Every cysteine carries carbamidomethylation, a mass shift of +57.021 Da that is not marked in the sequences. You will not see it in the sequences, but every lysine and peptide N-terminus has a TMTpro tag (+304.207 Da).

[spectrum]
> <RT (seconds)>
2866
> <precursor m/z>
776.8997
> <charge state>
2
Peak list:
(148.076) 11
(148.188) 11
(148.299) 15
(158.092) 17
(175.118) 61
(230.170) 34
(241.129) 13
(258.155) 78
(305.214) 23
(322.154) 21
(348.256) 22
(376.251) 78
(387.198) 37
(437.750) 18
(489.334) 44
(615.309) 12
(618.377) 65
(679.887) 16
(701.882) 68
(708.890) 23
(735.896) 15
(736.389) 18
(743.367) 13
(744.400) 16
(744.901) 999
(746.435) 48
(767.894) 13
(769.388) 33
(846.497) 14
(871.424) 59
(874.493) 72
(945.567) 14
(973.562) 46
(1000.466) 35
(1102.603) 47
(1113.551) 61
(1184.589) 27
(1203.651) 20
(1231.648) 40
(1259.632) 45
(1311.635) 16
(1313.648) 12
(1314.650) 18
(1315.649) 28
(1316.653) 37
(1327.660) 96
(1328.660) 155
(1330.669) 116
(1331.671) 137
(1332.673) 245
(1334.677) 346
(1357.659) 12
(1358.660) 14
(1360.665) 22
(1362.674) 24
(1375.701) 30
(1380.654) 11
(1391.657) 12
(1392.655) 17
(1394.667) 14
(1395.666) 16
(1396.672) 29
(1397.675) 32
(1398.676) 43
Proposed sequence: ALEQQVEEM(ox)R
Estimated confidence: confident
Alternative assignments: none
Modified residues: oxidation on M9
Formula: C58[13C]7H110N16[15N]2O23S
Calculated mass: 1551.7887 Da
Backbone bonds with an ion: 9 of 9
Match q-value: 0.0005
Protein match: Myosin-10 (MYH10, P35580)
What each peak is: {"158.092": "y1-NH3", "175.118": "y1", "258.155": "y2-CH4SO", "305.214": "tag ion", "322.154": "y2", "348.256": "a1", "376.251": "b1", "387.198": "y3-CH4SO", "489.334": "b2", "615.309": "y5-CH4SO", "618.377": "b3", "743.367": "y6-CH4SO", "744.901": "prec-CH4SO^2", "746.435": "b4", "767.894": "prec-H2O^2", "846.497": "a5", "871.424": "y7-CH4SO", "874.493": "b5", "945.567": "a6", "973.562": "b6", "1000.466": "y8-CH4SO", "1102.603": "b7", "1113.551": "y9-CH4SO", "1203.651": "a8", "1231.648": "b8", "1360.665": "b9-H2O"}

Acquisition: In terms of species, the sample is from Homo sapiens. The enzyme used for digestion was trypsin. Data were collected with HCD fragmentation on Orbitrap Exploris 480.